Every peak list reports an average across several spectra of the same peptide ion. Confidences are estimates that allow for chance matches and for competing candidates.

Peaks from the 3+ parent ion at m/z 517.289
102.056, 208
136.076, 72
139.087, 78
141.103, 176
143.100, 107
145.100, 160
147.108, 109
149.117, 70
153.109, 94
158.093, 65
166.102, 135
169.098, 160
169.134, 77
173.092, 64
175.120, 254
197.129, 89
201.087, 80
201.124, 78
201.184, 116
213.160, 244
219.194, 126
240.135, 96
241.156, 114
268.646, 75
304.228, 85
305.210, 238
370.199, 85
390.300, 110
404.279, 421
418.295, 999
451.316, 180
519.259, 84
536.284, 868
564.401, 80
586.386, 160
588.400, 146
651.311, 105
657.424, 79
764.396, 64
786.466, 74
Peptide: [iTRAQ8plex]-LPAAEIDPTYR (confidence 99%)
Calculated monoisotopic mass: 1548.8455 Da
Intensity explained: 61%
Taxon: Escherichia coli
Peak identities: imm(E) (102.06); imm(Y) (136.08); int(PA-CO) (141.10); y1-NH3+ (158.09); int(PA) (169.10); int(AE-CO) (173.09); y1+ (175.12); int(AE) (201.09); int(PAA) (240.14); y4++ (268.65); intact tag (305.21); a1+ (390.30); b1+ (418.30); y4-NH3+ (519.26); y4+ (536.28); b3+ (586.39); y5+ (651.31); b4+ (657.42); y6+ (764.40); b5+ (786.47)

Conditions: The sample material stems from Escherichia coli. Ions fragmented via HCD.